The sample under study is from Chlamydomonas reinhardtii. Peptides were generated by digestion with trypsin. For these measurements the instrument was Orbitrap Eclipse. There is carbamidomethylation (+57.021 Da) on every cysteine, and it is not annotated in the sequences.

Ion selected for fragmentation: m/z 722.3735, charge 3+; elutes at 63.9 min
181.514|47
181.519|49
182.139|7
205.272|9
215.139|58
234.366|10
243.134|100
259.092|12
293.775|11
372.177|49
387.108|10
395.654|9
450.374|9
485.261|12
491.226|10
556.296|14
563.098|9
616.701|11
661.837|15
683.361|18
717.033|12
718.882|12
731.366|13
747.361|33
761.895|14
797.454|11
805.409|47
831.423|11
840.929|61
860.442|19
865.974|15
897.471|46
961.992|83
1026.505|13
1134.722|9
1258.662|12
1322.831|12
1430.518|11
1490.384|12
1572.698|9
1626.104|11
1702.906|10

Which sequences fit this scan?
  LEELASSLYNGKLPAM(ox)WAR: 0.99

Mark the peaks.
747.361 y6, 860.442 y7, 661.837 y11++, 761.895 y13++, 805.409 y14++, 840.929 y15++, 897.471 y16++, 961.992 y17++, 1026.505 y18++, 243.134 b2, 372.177 b3, 485.261 b4, 556.296 b5, 683.361 y6-CH4SO, 1258.662 y11-CH4SO, 215.139 a2, 259.092 EE internal

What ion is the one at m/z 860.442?
The peak at m/z 860.442 is assigned to y7, which represents the last 7 residues (LPAMWAR), charge 1+.

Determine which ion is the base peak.
The peak at m/z 243.134 is b2: the first 2 residues (LE), charge 1+.